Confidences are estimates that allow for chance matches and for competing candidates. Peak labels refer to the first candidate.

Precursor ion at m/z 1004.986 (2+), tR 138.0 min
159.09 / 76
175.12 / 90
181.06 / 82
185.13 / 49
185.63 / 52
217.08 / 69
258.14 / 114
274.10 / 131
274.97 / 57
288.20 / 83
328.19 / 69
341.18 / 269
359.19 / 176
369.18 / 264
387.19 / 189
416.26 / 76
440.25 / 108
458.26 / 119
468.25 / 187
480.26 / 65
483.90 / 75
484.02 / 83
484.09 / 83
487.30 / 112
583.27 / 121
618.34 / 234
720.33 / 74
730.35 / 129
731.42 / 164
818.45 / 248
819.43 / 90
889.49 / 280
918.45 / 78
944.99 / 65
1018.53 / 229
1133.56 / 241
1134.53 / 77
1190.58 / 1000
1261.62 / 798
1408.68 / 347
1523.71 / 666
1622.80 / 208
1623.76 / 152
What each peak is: 175.12 y1; 288.20 y2; 416.26 y3; 487.30 y4; 618.34 y5; 731.42 y6; 818.45 y7; 889.49 y8; 1018.53 y9; 1133.56 y10; 1190.58 y11; 1261.62 y12; 1408.68 y13; 1523.71 y14; 217.08 b2; 274.10 b3; 387.19 b4; 369.18 b4-H2O; 468.25 b5-H2O; 583.27 b6-H2O; 359.19 a4; 258.14 internal SGL
Plausible peptides:
1. ESGLVDFAGDEASIMAQIR - 0.99
PTMs: none
Share of listed intensity explained: 74%
Backbone bonds with an ion: 17 of 18
Protein's organism: Enterocloster citroniae
Precursor neutral mass: 2007.957 Da
Order taken from the database: E1-S2

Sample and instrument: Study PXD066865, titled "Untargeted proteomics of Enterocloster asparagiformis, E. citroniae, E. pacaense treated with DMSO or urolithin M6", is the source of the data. Experimental condition: material: cell lysate; treatment: vehicle (DMSO); time: 4 h. The proteins were cleaved with trypsin. The instrument in this experiment was Orbitrap Fusion.